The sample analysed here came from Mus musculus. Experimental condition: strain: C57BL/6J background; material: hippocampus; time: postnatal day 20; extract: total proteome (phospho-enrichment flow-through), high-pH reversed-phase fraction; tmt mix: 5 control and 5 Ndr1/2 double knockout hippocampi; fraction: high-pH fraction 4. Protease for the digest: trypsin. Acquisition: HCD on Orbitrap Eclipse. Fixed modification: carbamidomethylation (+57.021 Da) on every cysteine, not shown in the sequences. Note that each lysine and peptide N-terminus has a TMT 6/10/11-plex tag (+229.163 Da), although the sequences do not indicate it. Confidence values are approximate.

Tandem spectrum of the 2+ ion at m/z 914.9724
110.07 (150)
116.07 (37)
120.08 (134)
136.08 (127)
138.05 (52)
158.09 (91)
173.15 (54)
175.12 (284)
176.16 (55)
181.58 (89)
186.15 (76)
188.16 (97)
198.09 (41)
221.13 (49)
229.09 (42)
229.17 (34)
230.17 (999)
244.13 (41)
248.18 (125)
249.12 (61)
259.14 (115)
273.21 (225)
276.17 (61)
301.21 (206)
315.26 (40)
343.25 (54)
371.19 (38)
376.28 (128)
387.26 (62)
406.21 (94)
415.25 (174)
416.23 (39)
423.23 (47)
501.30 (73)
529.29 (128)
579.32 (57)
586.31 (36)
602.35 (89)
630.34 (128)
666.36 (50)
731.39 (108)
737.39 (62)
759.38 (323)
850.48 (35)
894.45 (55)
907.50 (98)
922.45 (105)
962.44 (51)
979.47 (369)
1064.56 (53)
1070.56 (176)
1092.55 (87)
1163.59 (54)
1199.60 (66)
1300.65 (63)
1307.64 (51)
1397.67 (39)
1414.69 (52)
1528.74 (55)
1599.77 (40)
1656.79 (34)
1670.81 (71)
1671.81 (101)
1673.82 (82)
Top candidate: ANNTEYGLASGVFTR [very strong, 99%]
Explained intensity: 78%
Backbone bonds with an ion: 14 of 14
Protein match: Mitochondrial 10-formyltetrahydrofolate dehydrogenase (Aldh1l2, Q8K009)
Location: 848-862
Species: Mus musculus
Measured neutral mass: 1827.930 Da
What each peak is:
mz,ion
120.08,imm F
136.08,imm Y
158.09,y1-17
175.12,y1
221.13,internal FT-28
229.09,internal NN
230.17,intact tag
244.13,internal SGV
249.12,internal FT
259.14,y2-17
273.21,a1
276.17,y2
301.21,b1
387.26,a2
406.21,y3-17
415.25,b2
423.23,y3
501.30,a3
529.29,b3
579.32,y5
602.35,a4
630.34,b4
666.36,y6
731.39,a5
737.39,y7
759.38,b5
850.48,y8
894.45,a6
907.50,y9
922.45,b6
962.44,b7-17
979.47,b7
1064.56,a8
1070.56,y10
1092.55,b8
1163.59,b9
1199.60,y11
1300.65,y12
1307.64,b11
1397.67,y13-17
1414.69,y13
1528.74,y14